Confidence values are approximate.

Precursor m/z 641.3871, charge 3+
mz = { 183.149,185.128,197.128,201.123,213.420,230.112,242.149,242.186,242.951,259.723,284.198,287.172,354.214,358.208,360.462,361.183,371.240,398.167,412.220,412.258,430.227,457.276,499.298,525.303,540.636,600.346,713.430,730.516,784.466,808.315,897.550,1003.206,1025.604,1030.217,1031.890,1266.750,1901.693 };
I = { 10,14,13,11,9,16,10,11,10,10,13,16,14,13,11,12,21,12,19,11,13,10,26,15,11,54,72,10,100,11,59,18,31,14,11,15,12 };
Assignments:
185.128  internal-IA
197.128  internal-PV
201.123  b_2
230.112  internal-QT
242.149  internal-LQ
354.214  y_3-NH3
371.240  y_3
412.220  b_4-H2O
412.258  internal-GIQI
430.227  b_4
499.298  y_4
525.303  b_5-H2O
600.346  y_5
713.430  y_6
1025.604  b_10
1266.750  y_12
Leading candidate: SLQTLIAGIQIAITQPVR [99%]
PTMs: none; Molecular formula: C86H152N24O25; Calculated mass: 1921.1360 Da; Error: +1.8 ppm; Share of listed intensity explained: 48%; Source protein: Mechanosensitive ion channel MscS domain-containing protein (CT1897, Q8KB92); Location: 181-198; Protein's organism: Chlorobaculum tepidum

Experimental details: The sample under study is from Chlorobaculum tepidum TLS. Conditions of this sample: material: whole cell lysate; time: 40 hours post incubation. Proteolytic enzyme: trypsin. Peptide fragmentation: HCD.